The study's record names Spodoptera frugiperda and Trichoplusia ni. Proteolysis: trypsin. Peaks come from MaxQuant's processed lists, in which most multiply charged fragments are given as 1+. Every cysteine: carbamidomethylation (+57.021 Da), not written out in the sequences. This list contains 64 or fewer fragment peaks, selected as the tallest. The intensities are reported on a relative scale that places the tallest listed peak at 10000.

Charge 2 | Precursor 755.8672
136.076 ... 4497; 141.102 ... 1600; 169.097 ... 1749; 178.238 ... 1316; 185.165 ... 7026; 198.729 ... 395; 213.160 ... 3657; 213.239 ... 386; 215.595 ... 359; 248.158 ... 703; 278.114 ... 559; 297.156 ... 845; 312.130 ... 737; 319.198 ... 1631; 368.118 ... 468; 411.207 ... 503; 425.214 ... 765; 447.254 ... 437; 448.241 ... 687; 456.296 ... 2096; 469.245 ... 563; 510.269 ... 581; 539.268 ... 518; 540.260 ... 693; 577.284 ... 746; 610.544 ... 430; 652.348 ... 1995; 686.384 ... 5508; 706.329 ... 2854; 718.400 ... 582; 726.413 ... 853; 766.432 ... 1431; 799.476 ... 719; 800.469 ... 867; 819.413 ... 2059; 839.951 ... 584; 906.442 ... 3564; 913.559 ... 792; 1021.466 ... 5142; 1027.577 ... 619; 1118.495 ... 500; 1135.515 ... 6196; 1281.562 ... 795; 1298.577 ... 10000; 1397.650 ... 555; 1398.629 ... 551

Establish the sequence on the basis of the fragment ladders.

The precursor appears at m/z 755.8672 with charge 2+; its neutral mass is 1509.720 Da.

The y ions, taken from the C-terminus, build up from water plus a proton (19.018):
y2 248.158: +229.140 = maybe K + T; order not shown
y3 319.198: +71.040 = A
y4 448.241: +129.043 = E
y5 577.284: +129.043 = E
y6 706.329: +129.045 = E
y7 819.413: +113.084 = L/I
y8 906.442: +87.029 = S
y9 1021.466: +115.024 = D
y10 1135.515: +114.049 = N
y11 1298.577: +163.062 = Y
y12 1397.650: +99.073 = V
Intact peptide (MH+) less the final y ion: 113.08 = L/I

Combined: LVYNDSLEEEA{229.140}. These steps give only the mass of each gap. Any L could be I.

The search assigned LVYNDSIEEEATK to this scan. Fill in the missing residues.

TK weighs 229.143, for the gap of 229.140.
Calculated mass 1509.720 Da; observed 1509.720 Da.

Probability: 99%
Fragment matches: 136.08: imm. Y | 185.17: a(2) | 213.16: b(2) | 248.16: y(2) | 278.11: internal YN | 319.20: y(3) | 448.24: y(4) | 577.28: y(5) | 706.33: y(6) | 819.41: y(7) | 906.44: y(8) | 1021.47: y(9) | 1118.50: y(10)-NH3 | 1135.52: y(10) | 1281.56: y(11)-NH3 | 1298.58: y(11) | 1397.65: y(12)